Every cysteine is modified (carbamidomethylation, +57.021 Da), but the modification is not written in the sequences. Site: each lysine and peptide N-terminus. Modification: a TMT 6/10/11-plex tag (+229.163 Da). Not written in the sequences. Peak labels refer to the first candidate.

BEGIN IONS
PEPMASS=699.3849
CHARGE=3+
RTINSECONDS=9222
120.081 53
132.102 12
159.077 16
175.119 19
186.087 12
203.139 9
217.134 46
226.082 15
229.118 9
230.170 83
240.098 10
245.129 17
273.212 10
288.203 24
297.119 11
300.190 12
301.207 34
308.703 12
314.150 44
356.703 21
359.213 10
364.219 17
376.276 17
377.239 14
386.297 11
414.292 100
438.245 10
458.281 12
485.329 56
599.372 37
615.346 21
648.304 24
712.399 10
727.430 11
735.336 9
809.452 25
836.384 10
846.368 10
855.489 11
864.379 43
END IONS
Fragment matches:
* 414.29 = b2+
* 230.17 = cleaved tag
* 485.33 = b3+
* 120.08 = immonium F
* 217.13 = internal-FP-CO
* 599.37 = b4+
* 301.21 = b1+
* 809.45 = y7+
* 288.20 = y2+
* 356.70 = y6++
* 615.35 = y5+
* 175.12 = y1+
* 245.13 = internal-FP
* 186.09 = internal-AN
* 386.30 = a2+
* 727.43 = b5+
* 855.49 = b6+
* 273.21 = a1+
* 712.40 = y6+
* 229.12 = internal-VE
Sequence: AIANQQVEGFPPPTELR
Confidence: near certain, 99%
Not ruled out: none found
Modified residues: only the fixed ones; Elemental formula: C91[13C]4H151N24[15N]O28; Monoisotopic mass: 2095.1265 Da; Error: +3.0 ppm; Bond coverage: 11 of 16; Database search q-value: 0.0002; Measured neutral mass: 2095.133 Da

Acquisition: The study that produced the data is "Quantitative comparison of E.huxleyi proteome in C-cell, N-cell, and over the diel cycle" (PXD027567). This sample is of Emiliania huxleyi origin. For digestion, trypsin was used. The measurements used Q Exactive HF as the mass spectrometer and HCD for fragmentation.